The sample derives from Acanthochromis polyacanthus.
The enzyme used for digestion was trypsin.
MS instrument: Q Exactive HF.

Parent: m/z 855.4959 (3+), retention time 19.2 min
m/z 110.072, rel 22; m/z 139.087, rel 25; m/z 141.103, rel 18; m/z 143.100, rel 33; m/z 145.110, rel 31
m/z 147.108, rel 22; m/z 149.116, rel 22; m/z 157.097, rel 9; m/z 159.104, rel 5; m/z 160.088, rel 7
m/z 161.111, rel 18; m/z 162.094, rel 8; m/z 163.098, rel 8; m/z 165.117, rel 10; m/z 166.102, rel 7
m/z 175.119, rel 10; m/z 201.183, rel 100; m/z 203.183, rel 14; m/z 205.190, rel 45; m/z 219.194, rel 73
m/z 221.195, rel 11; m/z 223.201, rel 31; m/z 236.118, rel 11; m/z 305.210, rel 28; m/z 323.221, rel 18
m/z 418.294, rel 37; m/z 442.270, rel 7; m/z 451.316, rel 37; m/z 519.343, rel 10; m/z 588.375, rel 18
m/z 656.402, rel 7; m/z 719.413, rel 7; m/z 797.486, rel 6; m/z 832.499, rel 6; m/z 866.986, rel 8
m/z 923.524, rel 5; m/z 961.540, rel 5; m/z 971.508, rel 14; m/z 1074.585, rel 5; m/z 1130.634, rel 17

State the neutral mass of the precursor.
2563.466 Da, the result of (m/z minus 1.00728) times 3.

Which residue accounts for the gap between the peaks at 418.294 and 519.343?
The gap amounts to 101.049; the matching residue is threonine (T) at residue mass 101.048.

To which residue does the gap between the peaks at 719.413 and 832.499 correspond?
The gap comes to 113.086. The residue that fits is leucine or isoleucine (L/I), residue mass 113.084.

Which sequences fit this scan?
[+304.2054]-LTHAEDK[+304.2054]TVELMHK[+304.2054]
Chance of being right: 99%
Other candidates: none found

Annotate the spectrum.
451.32  y(1)
588.38  y(2)
719.41  y(3)
832.50  y(4)
961.54  y(5)
797.49  y(8)^2
418.29  b(1)
519.34  b(2)
656.40  b(3)
971.51  b(6)
866.99  b(10)^2
923.52  b(11)^2
110.07  imm. H
305.21  cleaved tag

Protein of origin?
Syntaxin binding protein 6 (amisyn), like (A0A3Q1EUH6), residues 277 to 290; it is shared, with other genes numbering 1.

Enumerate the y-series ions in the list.
y1, y2, y3, y4, y5 and y8.

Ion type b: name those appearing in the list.
b1, b2, b3, b6, b10 and b11.

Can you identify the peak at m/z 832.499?
The peak at m/z 832.499 comes from y(4), that is, the last 4 residues (LMHK), charge 1+.